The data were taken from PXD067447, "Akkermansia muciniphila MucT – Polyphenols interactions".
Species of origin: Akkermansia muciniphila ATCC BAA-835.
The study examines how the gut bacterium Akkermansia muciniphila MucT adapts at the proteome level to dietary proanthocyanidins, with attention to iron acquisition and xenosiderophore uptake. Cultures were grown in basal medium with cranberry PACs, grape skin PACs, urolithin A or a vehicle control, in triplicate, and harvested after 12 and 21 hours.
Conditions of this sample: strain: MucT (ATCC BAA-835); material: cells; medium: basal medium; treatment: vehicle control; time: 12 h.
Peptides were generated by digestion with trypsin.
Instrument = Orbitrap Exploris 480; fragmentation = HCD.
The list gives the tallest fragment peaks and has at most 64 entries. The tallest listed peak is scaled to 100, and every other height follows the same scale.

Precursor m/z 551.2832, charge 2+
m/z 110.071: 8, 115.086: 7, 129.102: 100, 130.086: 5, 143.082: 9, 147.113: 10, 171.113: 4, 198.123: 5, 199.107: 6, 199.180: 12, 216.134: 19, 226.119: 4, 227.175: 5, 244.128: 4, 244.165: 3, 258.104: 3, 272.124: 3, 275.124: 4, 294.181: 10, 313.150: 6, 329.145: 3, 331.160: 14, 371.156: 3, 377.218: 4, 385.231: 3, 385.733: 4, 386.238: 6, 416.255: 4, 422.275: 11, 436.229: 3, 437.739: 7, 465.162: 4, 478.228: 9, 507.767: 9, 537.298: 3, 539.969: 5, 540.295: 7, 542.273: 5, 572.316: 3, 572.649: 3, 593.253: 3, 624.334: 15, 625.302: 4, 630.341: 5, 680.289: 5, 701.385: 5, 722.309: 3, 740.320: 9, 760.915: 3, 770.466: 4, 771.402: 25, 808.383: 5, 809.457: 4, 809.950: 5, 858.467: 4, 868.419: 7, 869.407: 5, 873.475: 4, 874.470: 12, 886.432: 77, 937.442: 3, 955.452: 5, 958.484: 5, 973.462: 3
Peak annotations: 147.113: y1 +K, 294.181: y2 +F, 422.275: y3 +K, 537.298: y4 +D, 624.334: y5 +S, 771.402: y6 +F, 886.432: y7 +D, 507.767: y8(2+) +K, 216.134: b2 +SK, 331.160: b3 +D, 478.228: b4 +F, 680.289: b6 +SD, 808.383: b7 +K, 955.452: b8 +F, 129.102: y1-H2O, 130.086: y1-NH3, 868.419: y7-H2O, 869.407: y7-NH3, 198.123: b2-H2O, 199.107: b2-NH3, 313.150: b3-H2O, 937.442: b8-H2O, 542.273: precursor-H2O(2+), 244.128: internal KD, 465.162: internal DFSD
Hits:
1) SKDFSDKFK: 0.99
PTMs: none; Calculated monoisotopic mass: 1100.5502 Da; Error: +1.5 ppm; Share of listed intensity explained: 66%; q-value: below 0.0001; Observed mass: 1100.552 Da
Likely co-fragmented peptide: AAADAASVEAPK/2 at m/z 550.78, with 143.082: b2, 244.165: y2, 329.145: b4, 630.341: y6, 701.385: y7, 958.484: y10